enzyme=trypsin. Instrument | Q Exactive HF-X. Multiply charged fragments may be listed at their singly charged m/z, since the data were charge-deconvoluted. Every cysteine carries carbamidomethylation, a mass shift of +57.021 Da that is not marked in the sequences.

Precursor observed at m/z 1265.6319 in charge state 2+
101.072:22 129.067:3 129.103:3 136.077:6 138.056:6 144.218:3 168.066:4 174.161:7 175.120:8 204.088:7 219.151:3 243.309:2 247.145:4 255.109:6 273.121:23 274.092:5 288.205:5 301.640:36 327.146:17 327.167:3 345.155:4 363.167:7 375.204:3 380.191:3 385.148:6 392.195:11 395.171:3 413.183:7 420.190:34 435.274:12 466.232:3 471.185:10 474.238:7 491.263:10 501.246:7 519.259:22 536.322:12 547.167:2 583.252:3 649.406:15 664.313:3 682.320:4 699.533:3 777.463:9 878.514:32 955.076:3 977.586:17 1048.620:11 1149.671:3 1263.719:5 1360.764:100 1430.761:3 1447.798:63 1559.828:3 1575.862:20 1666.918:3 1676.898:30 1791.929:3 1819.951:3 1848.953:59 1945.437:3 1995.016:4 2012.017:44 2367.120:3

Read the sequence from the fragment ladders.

The precursor sits at m/z 1265.6319 with charge 2+, so the neutral mass is 2529.249 Da.

With water plus a proton (19.018) as the starting point, the y ladder from the C-terminus reads:
y1 175.120: +156.102 = R
y2 288.205: +113.085 = L/I
y3 435.274: +147.069 = F
y4 536.322: +101.048 = T
y5 649.406: +113.084 = L/I
y6 777.463: +128.057 = Q
y7 878.514: +101.051 = T
y8 977.586: +99.072 = V
y9 1048.620: +71.034 = A
y10 1149.671: +101.051 = T
y11 1263.719: +114.048 = N
y12 1360.764: +97.045 = P
y13 1447.798: +87.034 = S
y14 1575.862: +128.064 = Q
y15 1676.898: +101.036 = T
y16 1791.929: +115.031 = D
y17 1848.953: +57.024 = G
y18 2012.017: +163.064 = Y
Spacing between the final y ion and MH+: 518.24 = residues not identified by this step

b-ion ladder, read starting at the N-terminus, from a single proton (1.007):
b 273.121: +272.114 = residues not identified by this step
b 420.190: +147.069 = F
b 519.259: +99.069 = V
b 682.320: +163.061 = Y

What the steps support is {272.114}FVYGDTQSPNTAVTQLTFLR; they leave the rest open. L is written for L/I.

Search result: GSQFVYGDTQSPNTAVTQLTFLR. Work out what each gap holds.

272.114 = GSQ (calculated 272.112)
The whole peptide comes to 2529.250 Da, against 2529.249 measured.

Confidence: very high, 99%
Labelled peaks:
m/z 101.07: imm. Q
m/z 136.08: imm. Y
m/z 175.12: y1
m/z 219.15: int. FV-CO
m/z 247.15: int. FV
m/z 255.11: b3-H2O
m/z 273.12: b3
m/z 288.21: y2
m/z 345.16: int. SQF-H2O
m/z 363.17: int. SQF
m/z 375.20: int. QFV
m/z 392.20: a4
m/z 420.19: b4
m/z 435.27: y3
m/z 491.26: a5
m/z 501.25: b5-H2O
m/z 519.26: b5
m/z 536.32: y4
m/z 649.41: y5
m/z 664.31: b6-H2O
m/z 682.32: b6
m/z 777.46: y6
m/z 878.51: y7
m/z 977.59: y8
m/z 1048.62: y9
m/z 1149.67: y10
m/z 1263.72: y11
m/z 1360.76: y12
m/z 1430.76: y13-NH3
m/z 1447.80: y13
m/z 1575.86: y14
m/z 1676.90: y15
m/z 1791.93: y16
m/z 1848.95: y17
m/z 2012.02: y18